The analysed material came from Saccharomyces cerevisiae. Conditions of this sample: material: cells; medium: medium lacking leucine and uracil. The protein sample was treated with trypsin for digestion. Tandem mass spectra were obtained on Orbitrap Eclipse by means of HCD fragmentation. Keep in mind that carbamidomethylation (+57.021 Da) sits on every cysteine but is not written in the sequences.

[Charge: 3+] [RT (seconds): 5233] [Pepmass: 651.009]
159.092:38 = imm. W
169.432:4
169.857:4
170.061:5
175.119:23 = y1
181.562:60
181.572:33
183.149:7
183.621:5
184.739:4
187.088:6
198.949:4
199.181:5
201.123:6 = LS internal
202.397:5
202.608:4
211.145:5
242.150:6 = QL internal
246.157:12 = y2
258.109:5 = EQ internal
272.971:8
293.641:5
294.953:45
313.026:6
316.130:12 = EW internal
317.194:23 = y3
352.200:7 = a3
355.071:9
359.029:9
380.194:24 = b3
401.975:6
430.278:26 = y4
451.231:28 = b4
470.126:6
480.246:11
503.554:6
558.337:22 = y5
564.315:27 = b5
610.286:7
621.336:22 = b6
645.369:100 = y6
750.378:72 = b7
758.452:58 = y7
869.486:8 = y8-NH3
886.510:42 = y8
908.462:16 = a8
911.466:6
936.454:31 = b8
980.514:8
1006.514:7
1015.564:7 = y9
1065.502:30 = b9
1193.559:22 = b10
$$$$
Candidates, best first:
#1 [Acetyl]-SLHALGEWEQLSQLAAR [0.65]